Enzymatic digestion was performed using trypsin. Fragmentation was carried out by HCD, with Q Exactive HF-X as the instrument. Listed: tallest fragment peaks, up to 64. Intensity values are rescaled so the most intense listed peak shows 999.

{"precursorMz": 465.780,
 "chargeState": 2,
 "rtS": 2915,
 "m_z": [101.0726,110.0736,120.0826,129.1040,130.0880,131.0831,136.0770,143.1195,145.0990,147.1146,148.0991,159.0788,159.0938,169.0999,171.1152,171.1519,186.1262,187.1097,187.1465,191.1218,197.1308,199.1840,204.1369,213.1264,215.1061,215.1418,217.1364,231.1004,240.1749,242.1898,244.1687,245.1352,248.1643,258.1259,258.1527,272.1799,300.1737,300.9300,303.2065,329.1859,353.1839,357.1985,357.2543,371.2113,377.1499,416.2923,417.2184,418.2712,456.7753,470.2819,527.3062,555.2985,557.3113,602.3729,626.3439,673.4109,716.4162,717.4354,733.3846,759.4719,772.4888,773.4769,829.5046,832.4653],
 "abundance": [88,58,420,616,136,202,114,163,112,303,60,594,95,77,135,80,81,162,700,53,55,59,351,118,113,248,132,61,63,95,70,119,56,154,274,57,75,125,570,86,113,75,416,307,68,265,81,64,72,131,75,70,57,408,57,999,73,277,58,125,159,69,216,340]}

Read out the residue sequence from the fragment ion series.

In neutral form, the 2+ precursor at m/z 465.780 has a mass of 929.545 Da.

y ladder (C-terminus first), start = water + proton (19.018):
y1 147.1146: +128.0968 = K
y2 204.1369: +57.0223 = G
y3 303.2065: +99.0696 = V
y4 416.2923: +113.0858 = L/I
y5 602.3729: +186.0806 = W
y6 673.4109: +71.0380 = A
y7 772.4888: +99.0779 = V
y8 829.5046: +57.0158 = G
Remainder from the last y ion to MH+: 101.05 = T

Stepping through the b ions from the N-terminus, beginning from a proton (1.007):
b2 159.0788: +158.0715 = perhaps A + S, or G + T (order unknown)
b4 329.1859: +170.1071 = perhaps A + V, or G + L/I (order unknown)

Sequence matched: TGVAWIVGK (theoretical mass 929.533 Da). Note that the steps do not separate L from I.

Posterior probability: 99%
Interpreted peaks:
- 129.1040: y1-H2O
- 130.0880: y1-NH3
- 131.0831: a2
- 147.1146: y1
- 159.0788: b2
- 159.0938: Imm-W
- 186.1262: y2-H2O
- 187.1097: y2-NH3
- 204.1369: y2
- 303.2065: y3
- 329.1859: b4
- 357.1985: internal VAW
- 371.2113: internal AWI
- 416.2923: y4
- 456.7753: prec-H2O(2+)
- 470.2819: internal VAWI
- 602.3729: y5
- 673.4109: y6
- 772.4888: y7
- 829.5046: y8